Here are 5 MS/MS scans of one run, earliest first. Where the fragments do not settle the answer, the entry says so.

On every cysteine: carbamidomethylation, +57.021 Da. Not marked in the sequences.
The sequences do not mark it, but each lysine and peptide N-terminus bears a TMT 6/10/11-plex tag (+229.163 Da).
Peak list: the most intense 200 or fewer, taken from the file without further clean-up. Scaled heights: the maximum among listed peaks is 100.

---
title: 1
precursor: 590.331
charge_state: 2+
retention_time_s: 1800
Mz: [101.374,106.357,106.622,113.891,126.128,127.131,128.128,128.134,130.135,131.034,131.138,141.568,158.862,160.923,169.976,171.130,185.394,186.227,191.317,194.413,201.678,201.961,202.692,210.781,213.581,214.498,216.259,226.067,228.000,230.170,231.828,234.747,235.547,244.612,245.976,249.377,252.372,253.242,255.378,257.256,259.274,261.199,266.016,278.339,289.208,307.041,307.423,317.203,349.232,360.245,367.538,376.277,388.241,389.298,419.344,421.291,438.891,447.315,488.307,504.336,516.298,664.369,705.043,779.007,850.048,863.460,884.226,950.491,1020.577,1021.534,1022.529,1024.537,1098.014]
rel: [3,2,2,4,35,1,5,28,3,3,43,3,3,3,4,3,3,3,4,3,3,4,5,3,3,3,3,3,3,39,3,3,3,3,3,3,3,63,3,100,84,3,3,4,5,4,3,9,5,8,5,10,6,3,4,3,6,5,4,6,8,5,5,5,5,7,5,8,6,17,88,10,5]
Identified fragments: 126.13: tag reporter, 127.13: tag reporter, 128.13: tag reporter, 128.13: tag reporter, 130.14: tag reporter, 131.14: tag reporter, 230.17: cleaved tag, 289.21: a1, 317.20: b1, 360.25: a2, 376.28: y1, 388.24: b2, 447.32: y2, 488.31: a3, 504.34: y3, 516.30: b3, 664.37: y4, 863.46: y6
What it could be:
1. SAQCGAK (0.80)
2. anything else (0.20)

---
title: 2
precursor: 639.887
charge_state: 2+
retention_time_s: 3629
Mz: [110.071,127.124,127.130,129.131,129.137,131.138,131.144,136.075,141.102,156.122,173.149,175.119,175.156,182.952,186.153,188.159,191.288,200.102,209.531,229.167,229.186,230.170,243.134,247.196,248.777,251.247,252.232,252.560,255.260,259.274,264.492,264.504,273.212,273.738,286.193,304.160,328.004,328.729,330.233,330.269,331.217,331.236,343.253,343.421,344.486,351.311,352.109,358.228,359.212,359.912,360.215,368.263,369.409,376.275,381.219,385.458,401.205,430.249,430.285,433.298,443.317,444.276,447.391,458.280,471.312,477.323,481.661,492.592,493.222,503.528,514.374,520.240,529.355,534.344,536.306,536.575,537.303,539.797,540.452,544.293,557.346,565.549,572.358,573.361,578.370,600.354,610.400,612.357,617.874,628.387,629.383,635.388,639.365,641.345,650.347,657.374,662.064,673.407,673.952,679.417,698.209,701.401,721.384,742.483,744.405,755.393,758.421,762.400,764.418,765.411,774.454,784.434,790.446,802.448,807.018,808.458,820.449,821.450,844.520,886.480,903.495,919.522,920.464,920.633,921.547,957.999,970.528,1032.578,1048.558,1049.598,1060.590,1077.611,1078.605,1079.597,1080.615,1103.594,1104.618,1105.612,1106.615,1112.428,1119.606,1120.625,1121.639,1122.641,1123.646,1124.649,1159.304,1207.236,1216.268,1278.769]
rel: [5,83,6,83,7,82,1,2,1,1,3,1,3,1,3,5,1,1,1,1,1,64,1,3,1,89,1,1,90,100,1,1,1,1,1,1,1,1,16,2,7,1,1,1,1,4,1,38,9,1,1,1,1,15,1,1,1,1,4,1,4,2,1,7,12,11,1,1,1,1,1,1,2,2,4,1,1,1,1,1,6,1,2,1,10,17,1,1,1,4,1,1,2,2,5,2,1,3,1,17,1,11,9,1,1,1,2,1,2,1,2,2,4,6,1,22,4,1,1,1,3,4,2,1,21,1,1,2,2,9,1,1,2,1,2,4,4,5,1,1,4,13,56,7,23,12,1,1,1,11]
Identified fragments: 127.12: tag reporter, 127.13: tag reporter, 129.13: tag reporter, 129.14: tag reporter, 131.14: tag reporter, 131.14: tag reporter, 230.17: cleaved tag, 330.23: a1, 331.24: a1 isotope, 358.23: b1, 376.28: y1, 443.32: a2, 471.31: b2, 477.32: y2, 572.36: a3, 573.36: a3 isotope, 578.37: y3, 600.35: b3, 673.41: a4, 679.42: y4, 701.40: b4, 774.45: a5, 784.43: b5-H2O, 790.45: y5-H2O, 802.45: b5, 808.46: y5, 903.50: b6, 921.55: y6, 1278.77: precursor
What it could be:
1. QIETTTK (0.85)
2. anything else (0.15)

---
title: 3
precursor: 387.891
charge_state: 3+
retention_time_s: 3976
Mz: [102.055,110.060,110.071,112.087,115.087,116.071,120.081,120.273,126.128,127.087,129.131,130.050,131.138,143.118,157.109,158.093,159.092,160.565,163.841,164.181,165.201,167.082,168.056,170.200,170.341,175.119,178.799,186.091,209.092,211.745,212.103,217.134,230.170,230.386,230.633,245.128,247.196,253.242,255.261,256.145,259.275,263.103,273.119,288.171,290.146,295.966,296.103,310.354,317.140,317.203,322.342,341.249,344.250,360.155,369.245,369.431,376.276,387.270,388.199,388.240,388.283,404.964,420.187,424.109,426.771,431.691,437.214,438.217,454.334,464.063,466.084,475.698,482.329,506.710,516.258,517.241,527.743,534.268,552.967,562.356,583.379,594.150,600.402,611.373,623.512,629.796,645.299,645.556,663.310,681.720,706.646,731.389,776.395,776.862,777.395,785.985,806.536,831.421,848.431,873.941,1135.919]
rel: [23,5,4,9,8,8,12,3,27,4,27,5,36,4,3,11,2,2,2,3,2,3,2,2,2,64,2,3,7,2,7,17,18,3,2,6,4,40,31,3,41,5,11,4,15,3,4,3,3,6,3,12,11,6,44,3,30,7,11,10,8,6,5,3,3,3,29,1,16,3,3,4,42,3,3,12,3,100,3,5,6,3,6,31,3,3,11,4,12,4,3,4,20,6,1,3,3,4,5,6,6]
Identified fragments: 102.06: imm E, 112.09: imm R-NH3, 120.08: imm F, 126.13: tag reporter, 129.13: tag reporter, 131.14: tag reporter, 157.11: y1-H2O, 158.09: y1-NH3, 175.12: y1, 217.13: internal PF-CO, 230.17: cleaved tag, 245.13: internal PF, 263.10: internal FD, 273.12: y2-NH3, 290.15: y2, 360.16: internal PFD, 420.19: y3-NH3, 437.21: y3, 438.22: y3 isotope, 482.33: b2-NH3, 516.26: y4-H2O, 517.24: y4-NH3, 534.27: y4, 600.40: a3, 611.37: b3-NH3, 645.30: y5-H2O, 663.31: y5, 776.40: y6, 777.40: y6 isotope
What it could be:
1. RLEPFDR (0.99)

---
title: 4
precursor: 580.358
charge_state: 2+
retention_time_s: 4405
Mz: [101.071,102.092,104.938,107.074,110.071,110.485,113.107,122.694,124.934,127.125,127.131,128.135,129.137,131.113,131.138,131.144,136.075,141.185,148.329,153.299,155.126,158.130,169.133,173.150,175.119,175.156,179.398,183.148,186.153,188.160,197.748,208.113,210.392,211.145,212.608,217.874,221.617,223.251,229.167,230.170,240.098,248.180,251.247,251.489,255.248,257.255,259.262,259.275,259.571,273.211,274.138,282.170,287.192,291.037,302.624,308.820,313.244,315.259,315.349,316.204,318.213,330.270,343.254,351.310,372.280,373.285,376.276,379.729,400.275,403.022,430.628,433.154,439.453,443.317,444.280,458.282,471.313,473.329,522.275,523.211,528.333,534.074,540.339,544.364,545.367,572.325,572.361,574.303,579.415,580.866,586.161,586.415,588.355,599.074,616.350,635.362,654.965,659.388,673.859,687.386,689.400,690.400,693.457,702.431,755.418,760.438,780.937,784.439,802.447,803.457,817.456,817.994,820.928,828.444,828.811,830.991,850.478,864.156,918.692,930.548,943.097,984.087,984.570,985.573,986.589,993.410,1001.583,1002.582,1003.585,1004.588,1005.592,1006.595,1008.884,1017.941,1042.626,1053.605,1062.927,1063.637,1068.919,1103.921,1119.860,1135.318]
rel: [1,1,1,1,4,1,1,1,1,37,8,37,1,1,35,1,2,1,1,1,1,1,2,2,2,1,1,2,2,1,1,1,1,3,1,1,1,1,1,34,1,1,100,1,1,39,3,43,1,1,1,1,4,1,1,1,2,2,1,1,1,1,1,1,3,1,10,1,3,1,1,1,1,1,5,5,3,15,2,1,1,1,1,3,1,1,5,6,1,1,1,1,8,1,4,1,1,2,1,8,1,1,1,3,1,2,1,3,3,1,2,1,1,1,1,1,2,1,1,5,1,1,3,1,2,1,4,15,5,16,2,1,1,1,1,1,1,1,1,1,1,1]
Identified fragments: 127.13: tag reporter, 127.13: tag reporter, 128.14: tag reporter, 129.14: tag reporter, 131.14: tag reporter, 131.14: tag reporter, 230.17: cleaved tag, 315.26: a1, 343.25: b1, 376.28: y1, 458.28: b2, 473.33: y2, 544.36: y3, 545.37: y3 isotope, 588.36: a4, 616.35: b4, 659.39: a5, 687.39: b5, 702.43: y5, 784.44: b6, 817.46: y6
What it could be:
1. LDGTAPK (0.25)
2. anything else (0.75)

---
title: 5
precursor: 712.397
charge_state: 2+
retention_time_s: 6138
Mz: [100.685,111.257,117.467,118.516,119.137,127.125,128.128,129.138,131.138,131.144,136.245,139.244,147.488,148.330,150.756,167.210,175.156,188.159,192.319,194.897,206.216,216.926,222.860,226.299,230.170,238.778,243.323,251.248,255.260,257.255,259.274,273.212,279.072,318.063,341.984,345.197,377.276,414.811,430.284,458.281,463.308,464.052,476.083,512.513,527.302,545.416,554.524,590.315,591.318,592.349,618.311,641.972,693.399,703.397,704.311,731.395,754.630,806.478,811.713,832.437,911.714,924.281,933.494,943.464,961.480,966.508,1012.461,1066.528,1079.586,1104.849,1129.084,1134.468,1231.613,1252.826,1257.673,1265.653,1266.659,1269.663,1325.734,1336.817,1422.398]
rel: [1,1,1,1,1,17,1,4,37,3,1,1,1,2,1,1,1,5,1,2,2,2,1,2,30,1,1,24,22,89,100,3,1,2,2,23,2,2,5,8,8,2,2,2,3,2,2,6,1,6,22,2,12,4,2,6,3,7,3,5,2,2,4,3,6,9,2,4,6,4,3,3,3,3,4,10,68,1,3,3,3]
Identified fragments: 127.13: tag reporter, 128.13: tag reporter, 129.14: tag reporter, 131.14: tag reporter, 131.14: tag reporter, 230.17: cleaved tag, 463.31: y2, 590.32: b3, 591.32: b3 isotope, 592.35: y3, 703.40: b4, 832.44: b5, 933.49: a6, 943.46: b6-H2O, 961.48: b6
What it could be:
1. VNM(ox)IEESK (0.40)
2. anything else (0.60)

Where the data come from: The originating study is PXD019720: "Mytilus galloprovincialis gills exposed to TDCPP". The sample originates from Mytilus galloprovincialis. Mediterranean mussels were exposed for 7 and 28 days to seawater (control), an acetone solvent control, or 10 µg/L of the flame retardant TDCPP, and their gill proteomes were compared. Gill protein pools from the six treatments were labelled with TMT 6-plex, with one pool per treatment in each of three multiplexed experiments. Each experiment was split into eight high-pH reversed-phase fractions. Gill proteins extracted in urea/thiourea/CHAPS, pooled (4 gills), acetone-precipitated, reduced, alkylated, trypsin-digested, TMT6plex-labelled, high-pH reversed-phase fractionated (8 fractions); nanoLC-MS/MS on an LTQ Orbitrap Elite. Conditions of this sample: run type: fraction series; material: gills; mixed conditions: control, solvent control (acetone) and TDCPP 10 µg/L at 7 and 28 days; extract: high pH reversed-phase peptide fraction; fraction: fraction 4. Protein cleavage by trypsin. The mass spectrometer used for acquisition was LTQ Orbitrap Elite.